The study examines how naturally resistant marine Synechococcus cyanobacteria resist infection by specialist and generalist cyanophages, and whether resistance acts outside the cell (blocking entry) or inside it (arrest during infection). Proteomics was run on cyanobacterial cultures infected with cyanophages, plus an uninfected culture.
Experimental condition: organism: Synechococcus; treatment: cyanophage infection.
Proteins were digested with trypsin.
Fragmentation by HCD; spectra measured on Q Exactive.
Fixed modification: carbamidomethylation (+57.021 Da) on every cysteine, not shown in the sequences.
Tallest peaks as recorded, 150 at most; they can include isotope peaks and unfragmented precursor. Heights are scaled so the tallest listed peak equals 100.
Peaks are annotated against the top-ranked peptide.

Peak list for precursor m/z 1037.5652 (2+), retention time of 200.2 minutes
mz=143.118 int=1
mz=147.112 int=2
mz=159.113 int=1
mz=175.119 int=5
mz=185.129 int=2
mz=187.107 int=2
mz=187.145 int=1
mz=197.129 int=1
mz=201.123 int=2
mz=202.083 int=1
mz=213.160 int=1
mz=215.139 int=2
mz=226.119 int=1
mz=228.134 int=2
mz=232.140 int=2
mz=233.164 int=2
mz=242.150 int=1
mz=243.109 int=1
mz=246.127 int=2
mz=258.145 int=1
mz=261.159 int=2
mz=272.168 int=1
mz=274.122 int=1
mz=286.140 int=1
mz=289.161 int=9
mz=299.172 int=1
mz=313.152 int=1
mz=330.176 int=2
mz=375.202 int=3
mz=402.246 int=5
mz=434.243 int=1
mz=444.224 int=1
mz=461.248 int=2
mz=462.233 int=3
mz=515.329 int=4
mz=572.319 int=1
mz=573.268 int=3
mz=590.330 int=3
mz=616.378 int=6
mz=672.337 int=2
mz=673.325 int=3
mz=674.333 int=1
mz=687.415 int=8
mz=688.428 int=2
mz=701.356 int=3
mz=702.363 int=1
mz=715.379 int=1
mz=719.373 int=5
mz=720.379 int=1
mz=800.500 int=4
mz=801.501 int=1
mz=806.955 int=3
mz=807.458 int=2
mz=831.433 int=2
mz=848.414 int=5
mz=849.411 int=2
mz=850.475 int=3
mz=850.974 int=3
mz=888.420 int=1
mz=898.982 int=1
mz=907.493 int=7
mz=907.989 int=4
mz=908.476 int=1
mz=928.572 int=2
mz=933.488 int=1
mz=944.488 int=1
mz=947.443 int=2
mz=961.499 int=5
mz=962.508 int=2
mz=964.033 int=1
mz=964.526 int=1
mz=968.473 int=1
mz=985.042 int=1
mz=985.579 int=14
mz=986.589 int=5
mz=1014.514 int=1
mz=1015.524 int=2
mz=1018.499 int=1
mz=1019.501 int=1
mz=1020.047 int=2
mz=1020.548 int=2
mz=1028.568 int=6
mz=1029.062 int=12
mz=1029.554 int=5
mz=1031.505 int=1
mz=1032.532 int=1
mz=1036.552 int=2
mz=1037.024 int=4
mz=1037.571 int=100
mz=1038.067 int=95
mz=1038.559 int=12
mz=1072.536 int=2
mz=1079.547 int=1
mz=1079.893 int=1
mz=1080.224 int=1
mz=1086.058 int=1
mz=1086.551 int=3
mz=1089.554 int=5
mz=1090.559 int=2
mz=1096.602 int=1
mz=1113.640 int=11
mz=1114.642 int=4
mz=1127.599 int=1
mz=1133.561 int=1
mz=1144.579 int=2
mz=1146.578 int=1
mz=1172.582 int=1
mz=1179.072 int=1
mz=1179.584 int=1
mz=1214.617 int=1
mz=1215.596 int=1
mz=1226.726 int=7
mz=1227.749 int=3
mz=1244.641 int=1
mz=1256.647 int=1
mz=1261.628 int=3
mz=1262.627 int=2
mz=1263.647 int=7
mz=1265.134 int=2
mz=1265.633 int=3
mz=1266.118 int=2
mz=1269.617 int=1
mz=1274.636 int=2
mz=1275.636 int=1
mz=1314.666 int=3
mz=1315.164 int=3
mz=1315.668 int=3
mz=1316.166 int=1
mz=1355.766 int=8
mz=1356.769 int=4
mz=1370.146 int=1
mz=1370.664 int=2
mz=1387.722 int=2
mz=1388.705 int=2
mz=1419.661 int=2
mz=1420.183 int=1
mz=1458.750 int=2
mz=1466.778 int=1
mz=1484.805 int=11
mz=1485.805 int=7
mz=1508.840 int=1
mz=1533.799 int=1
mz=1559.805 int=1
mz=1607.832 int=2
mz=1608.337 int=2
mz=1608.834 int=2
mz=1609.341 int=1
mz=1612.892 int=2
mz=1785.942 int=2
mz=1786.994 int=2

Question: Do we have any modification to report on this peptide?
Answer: No, nothing to report.

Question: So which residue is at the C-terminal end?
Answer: Arginine [R].

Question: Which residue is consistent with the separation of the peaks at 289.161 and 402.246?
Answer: The match is leucine or isoleucine (L/I): gap 113.085, residue mass 113.084.

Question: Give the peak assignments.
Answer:
175.12: y1 +R
232.14: y2 +G
289.16: y3 +G
402.25: y4 +L
515.33: y5 +L
616.38: y6 +T
687.42: y7 +A
800.50: y8 +I
985.58: y10 +GQ
1113.64: y11 +Q
1226.73: y12 +L
1355.77: y13 +E
1484.81: y14 +E
1612.89: y15 +K
806.96: y15²⁺
850.48: y16²⁺ +S
907.49: y17²⁺ +N
964.03: y18²⁺ +L
261.16: b2 +FL
375.20: b3 +N
462.23: b4 +S
590.33: b5 +K
719.37: b6 +E
848.41: b7 +E
961.50: b8 +L
1089.55: b9 +Q
1146.58: b10 +G
1274.64: b11 +Q
1387.72: b12 +I
1458.75: b13 +A
1559.81: b14 +T
1096.60: y11-NH3
898.98: y17-NH3²⁺
444.22: b4-H2O
572.32: b5-H2O
701.36: b6-H2O
1072.54: b9-NH3
233.16: a2
434.24: a4
1028.57: p-H2O²⁺
1029.06: p-NH3²⁺
1037.57: p²⁺
185.13: internal-IA
187.15: internal-TL-CO
197.13: internal-TL-H2O
202.08: internal-NS
215.14: internal-TL
228.13: internal-LN
242.15: internal-LQ
258.15: internal-KE
299.17: internal-LQG
330.18: internal-NSK
702.36: b6-H2O 13C
720.38: b6 13C
801.50: y8 13C
807.46: y15²⁺ 13C
849.41: b7 13C
850.97: y16²⁺ 13C
907.99: y17²⁺ 13C
962.51: b8 13C
964.53: y18²⁺ 13C
986.59: y10 13C
1038.07: p²⁺ 13C
1038.56: p²⁺ 13C2
1090.56: b9 13C
1114.64: y11 13C
1275.64: b11 13C
1356.77: y13 13C
1485.81: y14 13C

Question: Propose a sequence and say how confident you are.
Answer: FLNSKEELQGQIATLLGGR (0.99)

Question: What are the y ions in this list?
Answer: y1, y2, y3, y4, y5, y6, y7, y8, y10, y11, y12, y13, y14, y15, y16, y17 and y18.